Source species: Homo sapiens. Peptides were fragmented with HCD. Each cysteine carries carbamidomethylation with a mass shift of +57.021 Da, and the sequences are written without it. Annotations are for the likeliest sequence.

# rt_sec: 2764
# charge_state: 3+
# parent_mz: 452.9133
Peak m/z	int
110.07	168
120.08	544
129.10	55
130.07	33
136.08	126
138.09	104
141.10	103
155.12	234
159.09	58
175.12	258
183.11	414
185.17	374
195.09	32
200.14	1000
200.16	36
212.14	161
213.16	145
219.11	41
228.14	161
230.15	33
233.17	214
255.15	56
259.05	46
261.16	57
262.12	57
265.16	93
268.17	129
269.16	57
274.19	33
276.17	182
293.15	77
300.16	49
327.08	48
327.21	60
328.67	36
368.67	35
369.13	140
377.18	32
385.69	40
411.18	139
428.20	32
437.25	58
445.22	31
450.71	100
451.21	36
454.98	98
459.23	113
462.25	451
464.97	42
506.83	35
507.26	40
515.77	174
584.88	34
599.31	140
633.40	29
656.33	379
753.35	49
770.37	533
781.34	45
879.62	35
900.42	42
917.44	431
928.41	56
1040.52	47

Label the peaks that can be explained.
{"200.14": "a2", "120.08": "imm. F", "770.37": "y6", "462.25": "y3", "917.44": "y7", "656.33": "y5", "185.17": "int LV-CO", "175.12": "y1", "233.17": "int LF-CO", "276.17": "y2", "515.77": "y8++", "110.07": "imm. H", "228.14": "b2", "213.16": "int LV", "599.31": "y4", "459.23": "y7++", "450.71": "y7-NH3++", "327.21": "b3", "159.09": "imm. W", "261.16": "int LF", "262.12": "int FN", "300.16": "y4++", "753.35": "y6-NH3", "900.42": "y7-NH3", "385.69": "y6++", "328.67": "y5++", "195.09": "int GH", "377.18": "y6-NH3++", "445.22": "y3-NH3"}

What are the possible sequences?
NLVLFNGHWTR, probability 99%

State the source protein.
Calpain-8 (CAPN8, A6NHC0), residues 357 to 367.

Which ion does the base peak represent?
The signal at m/z 200.14 corresponds to a2, namely the first 2 residues (NL), charge 1+, minus CO.

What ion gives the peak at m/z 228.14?
m/z 228.14, ion b2, the first 2 residues (NL), charge 1+.